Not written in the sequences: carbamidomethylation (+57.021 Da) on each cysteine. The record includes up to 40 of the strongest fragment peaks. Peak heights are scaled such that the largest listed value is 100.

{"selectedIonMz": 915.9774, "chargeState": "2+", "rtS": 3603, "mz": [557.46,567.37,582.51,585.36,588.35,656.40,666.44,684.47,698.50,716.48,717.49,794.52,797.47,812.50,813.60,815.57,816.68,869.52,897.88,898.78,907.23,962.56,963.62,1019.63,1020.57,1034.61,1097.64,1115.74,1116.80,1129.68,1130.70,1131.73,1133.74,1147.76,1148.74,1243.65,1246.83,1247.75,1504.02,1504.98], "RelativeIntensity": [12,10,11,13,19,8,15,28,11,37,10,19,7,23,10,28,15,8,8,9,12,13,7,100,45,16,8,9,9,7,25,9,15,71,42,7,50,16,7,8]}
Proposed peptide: PTESGLVQGFVQNDLAR
P(correct): 90%
Chemical formula: C79H127N23O27; Theoretical neutral mass: 1829.9272 Da; Precursor error: +7.1 ppm; Backbone bonds with an ion: 8 of 16; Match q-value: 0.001; Stretches of unproven order: P1-E3, S4-L6, N13-R17
Fragment ions:
1019.63 y9+
1147.76 y10+
1246.83 y11+
1020.57 y9+ isotope
1148.74 y10+ isotope
716.48 y6+
684.47 b7+
815.57 y7+
1130.70 y10-NH3+
812.50 b8+
588.35 y5+
794.52 b8-H2O+
1247.75 y11+ isotope
666.44 b7-H2O+
816.68 y7+ isotope
585.36 b6+
962.56 y8+
557.46 a6+
907.23 prec-H2O++
698.50 y6-H2O+
717.49 y6+ isotope
567.37 b6-H2O+
813.60 b8+ isotope
1115.74 b11+
1131.73 y10-NH3+ isotope
1097.64 b11-H2O+
869.52 b9+
656.40 a7+
1504.98 y14+ isotope
1129.68 y10-H2O+
963.62 y8+ isotope
1504.02 y14+
797.47 y7-H2O+
1243.65 b12+

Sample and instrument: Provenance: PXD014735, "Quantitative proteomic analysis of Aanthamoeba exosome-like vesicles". In terms of species, the sample is from Acanthamoeba castellanii. The sample: strain: ATCC 30010; material: extracellular vesicles from culture supernatant; medium: PYG medium (proteose peptone yeast extract glucose); extract: exosome-like vesicle protein, trypsin digest, desalted. Cleaved with trypsin. Setup: LTQ Orbitrap, CID. Fragment masses are of low resolution, good to about 0.5 m/z.